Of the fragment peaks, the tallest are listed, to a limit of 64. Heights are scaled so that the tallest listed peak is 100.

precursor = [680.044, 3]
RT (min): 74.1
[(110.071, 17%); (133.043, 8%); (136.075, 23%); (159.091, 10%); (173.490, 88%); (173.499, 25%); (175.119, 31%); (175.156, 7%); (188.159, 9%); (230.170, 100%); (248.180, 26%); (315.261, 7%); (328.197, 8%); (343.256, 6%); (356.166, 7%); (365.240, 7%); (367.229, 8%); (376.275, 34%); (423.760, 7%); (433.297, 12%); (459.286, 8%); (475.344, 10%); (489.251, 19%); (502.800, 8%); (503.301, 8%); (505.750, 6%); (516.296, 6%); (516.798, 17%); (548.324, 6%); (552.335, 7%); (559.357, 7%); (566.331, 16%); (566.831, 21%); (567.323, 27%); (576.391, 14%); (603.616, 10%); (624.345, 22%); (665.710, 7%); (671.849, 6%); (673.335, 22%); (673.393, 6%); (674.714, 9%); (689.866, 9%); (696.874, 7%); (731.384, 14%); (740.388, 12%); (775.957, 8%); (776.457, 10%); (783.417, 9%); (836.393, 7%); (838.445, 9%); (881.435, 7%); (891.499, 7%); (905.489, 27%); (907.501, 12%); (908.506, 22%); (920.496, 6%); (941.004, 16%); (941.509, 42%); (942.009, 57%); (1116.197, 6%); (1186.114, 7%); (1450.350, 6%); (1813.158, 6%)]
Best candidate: (+229.16)-IK(+229.16)GC(+57.02)TDNMTLTVAR
Estimated probability: 99%
Modified residues: a TMT 6/10/11-plex tag on the N-terminus, a TMT 6/10/11-plex tag on K2 and carbamidomethylation on C4 | Molecular formula: C80[13C]8H154N22[15N]2O26S2 | Explained intensity: 29% | Bond coverage: 7 of 13
Fragment assignments: 175.119 = y1 | 559.357 = y5 | 905.489 = y8 | 343.256 = b1 | 459.286 = b4 2+ | 567.323 = b6 2+ | 624.345 = b7 2+ | 689.866 = b8 2+ | 740.388 = b9 2+ | 328.197 = y3-NH3 | 731.384 = b9-H2O 2+ | 838.445 = b11-H2O 2+ | 315.261 = a1 | 133.043 = imm(C(cam)) | 230.170 = intact tag

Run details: The sample was prepared from Sus scrofa domesticus. Sample details: strain: Large White; material: myocardial tissue. Proteins were digested with trypsin. Data were collected with HCD fragmentation on Orbitrap Fusion.